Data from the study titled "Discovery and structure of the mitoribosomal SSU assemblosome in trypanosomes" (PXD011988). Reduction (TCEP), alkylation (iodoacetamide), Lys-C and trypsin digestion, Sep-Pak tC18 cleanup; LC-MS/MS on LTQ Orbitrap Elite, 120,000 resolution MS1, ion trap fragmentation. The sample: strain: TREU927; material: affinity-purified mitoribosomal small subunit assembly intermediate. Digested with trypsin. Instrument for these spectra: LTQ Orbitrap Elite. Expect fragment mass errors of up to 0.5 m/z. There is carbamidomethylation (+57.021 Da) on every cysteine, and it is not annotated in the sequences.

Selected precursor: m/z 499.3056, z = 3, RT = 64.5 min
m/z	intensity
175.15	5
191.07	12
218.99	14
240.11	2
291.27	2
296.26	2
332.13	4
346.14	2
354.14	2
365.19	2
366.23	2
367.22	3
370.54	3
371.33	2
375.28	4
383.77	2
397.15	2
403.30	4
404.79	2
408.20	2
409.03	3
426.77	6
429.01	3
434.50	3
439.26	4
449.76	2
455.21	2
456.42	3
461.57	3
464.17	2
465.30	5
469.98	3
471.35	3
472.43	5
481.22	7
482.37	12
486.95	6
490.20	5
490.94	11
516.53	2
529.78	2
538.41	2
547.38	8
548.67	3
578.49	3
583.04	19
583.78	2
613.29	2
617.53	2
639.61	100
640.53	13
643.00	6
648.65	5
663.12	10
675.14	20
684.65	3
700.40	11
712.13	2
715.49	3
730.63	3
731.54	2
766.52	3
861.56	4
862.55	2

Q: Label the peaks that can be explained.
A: 175.15 (y1), 490.94 (y8(2+)), 547.38 (y9(2+)), 583.04 (y10(2+)), 639.61 (y11(2+)), 675.14 (y12(2+)), 218.99 (b2), 332.13 (b3), 403.30 (b4), 766.52 (b7), 383.77 (b7(2+)), 191.07 (a2)

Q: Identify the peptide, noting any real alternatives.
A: FALALLHLETLVR (near certain)

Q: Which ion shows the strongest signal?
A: Ion y11(2+) is the peak at m/z 639.61: the last 11 residues (LALLHLETLVR), charge 2+.

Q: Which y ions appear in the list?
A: y1, y8, y9, y10, y11 and y12.